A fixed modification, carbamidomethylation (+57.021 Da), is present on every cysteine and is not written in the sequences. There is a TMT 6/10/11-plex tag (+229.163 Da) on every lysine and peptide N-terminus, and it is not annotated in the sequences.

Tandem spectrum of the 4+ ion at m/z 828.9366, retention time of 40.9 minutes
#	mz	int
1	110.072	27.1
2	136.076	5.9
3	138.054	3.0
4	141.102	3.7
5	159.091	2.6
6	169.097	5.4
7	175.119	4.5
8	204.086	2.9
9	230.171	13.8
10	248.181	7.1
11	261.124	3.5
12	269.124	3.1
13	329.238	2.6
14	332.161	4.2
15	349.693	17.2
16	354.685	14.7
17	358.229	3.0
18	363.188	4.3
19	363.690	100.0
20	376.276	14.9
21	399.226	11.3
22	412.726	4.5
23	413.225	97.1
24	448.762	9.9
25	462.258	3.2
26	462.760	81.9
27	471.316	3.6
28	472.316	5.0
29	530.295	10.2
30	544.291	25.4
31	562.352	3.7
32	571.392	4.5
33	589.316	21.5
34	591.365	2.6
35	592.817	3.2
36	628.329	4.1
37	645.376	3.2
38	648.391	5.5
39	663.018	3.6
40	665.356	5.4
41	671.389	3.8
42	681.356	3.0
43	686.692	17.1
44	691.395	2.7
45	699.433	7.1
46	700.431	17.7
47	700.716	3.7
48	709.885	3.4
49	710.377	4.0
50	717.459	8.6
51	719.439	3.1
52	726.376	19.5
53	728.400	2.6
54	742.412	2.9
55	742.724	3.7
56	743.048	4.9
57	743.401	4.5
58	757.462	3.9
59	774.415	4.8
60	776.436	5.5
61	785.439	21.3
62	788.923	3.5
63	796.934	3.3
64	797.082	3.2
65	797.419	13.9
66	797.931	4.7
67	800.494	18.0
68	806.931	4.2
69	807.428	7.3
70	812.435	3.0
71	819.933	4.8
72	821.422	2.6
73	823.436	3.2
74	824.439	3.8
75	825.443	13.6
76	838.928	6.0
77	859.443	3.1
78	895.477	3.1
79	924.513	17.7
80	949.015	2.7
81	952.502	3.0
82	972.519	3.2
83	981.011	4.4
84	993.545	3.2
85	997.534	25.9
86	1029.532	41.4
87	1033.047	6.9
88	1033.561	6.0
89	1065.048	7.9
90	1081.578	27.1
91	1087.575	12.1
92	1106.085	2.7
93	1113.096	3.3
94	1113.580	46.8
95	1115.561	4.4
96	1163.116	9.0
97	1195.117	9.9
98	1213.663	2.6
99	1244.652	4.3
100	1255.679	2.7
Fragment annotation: 376.276 is y1 | 719.439 is y4 | 645.376 is y8++ | 709.885 is y9++ | 774.415 is y10++ | 838.928 is y11++ | 895.477 is y12++ | 952.502 is y13++ | 981.011 is y14++ | 1029.532 is y15++ | 686.692 is y15+++ | 1065.048 is y16++ | 710.377 is y16+++ | 1113.580 is y17++ | 742.724 is y17+++ | 1195.117 is y18++ | 797.082 is y18+++ | 1244.652 is y19++ | 589.316 is b4 | 726.376 is b5 | 363.690 is b5++ | 825.443 is b6 | 413.225 is b6++ | 924.513 is b7 | 462.760 is b7++ | 1087.575 is b8 | 544.291 is b8++ | 592.817 is b9++ | 1255.679 is b10 | 628.329 is b10++ | 742.412 is y10-CH4SO++ | 806.931 is y11-CH4SO++ | 997.534 is y15-CH4SO++ | 1033.047 is y16-CH4SO++ | 1081.578 is y17-CH4SO++ | 1163.116 is y18-CH4SO++ | 354.685 is b5-H2O++ | 807.428 is b6-H2O | 824.439 is p-H2O++++ | 141.102 is int. PA-CO | 169.097 is int. PA | 261.124 is int. YP | 269.124 is int. PGN | 332.161 is int. YPA | 110.072 is immonium H | 136.076 is immonium Y | 159.091 is immonium W | 230.171 is whole tag
Candidate sequences:
1) SNASHVVYPAPGNLEEEEWVRPVM(+15.99)K [0.99]
Modified residues: oxidation on M24 | Formula: C142[13C]8H232N36[15N]2O44S | Mass error: +4.8 ppm | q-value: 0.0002 | Order not fixed by the main ion series: S1-S4, E18-R21, P22-M24

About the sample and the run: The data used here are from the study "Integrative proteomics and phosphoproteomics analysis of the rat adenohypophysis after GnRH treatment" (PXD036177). Source species: Rattus norvegicus. Sample conditions: material: adenohypophysis; multiplexed conditions: negative control and GnRH (gonadorelin) treated. Peptides were produced with trypsin as the protease. For these measurements the instrument was Q Exactive HF and fragmentation was done by HCD.